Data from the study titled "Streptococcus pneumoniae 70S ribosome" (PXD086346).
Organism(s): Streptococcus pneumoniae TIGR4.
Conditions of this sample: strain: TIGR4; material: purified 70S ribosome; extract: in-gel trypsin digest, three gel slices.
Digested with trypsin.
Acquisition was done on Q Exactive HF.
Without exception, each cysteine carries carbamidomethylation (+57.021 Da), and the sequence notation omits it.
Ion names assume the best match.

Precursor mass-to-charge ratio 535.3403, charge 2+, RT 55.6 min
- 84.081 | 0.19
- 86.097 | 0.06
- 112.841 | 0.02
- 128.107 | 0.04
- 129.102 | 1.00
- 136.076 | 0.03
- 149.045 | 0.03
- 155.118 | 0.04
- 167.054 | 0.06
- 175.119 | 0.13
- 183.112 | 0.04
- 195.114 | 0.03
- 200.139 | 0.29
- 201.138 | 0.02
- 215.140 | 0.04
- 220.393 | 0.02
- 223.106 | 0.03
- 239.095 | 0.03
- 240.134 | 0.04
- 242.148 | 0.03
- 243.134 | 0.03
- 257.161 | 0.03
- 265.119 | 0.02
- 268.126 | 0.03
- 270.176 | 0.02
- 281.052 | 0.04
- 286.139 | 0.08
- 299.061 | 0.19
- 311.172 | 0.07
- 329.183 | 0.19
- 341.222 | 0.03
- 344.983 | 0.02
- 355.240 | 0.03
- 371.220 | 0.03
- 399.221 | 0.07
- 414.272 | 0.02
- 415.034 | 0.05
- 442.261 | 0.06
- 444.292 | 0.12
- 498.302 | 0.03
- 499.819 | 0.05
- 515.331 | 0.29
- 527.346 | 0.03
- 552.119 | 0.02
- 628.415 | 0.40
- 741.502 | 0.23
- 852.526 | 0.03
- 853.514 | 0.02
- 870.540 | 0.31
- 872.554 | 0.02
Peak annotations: 175.119 is y1, 444.292 is y4, 515.331 is y5, 628.415 is y6, 741.502 is y7, 870.540 is y8, 499.819 is y9^2, 200.139 is b2, 329.183 is b3, 442.261 is b4, 257.161 is y2-17, 498.302 is y5-17, 852.526 is y8-18, 853.514 is y8-17, 183.112 is b2-17, 311.172 is b3-18, 414.272 is a4, 215.140 is internal EI-28, 242.148 is internal IAG, 243.134 is internal EI, 84.081 is K-17 immonium, 86.097 is L/I immonium
Sequence: AKEIIAGLVR
How sure: 0.99
PTMs: none | Chemical formula: C48H88N14O13 | Calculated monoisotopic mass: 1068.6655 Da | Share of listed intensity explained: 56% | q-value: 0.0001 | Protein's organism: Streptococcus pneumoniae | Measured neutral mass: 1068.666 Da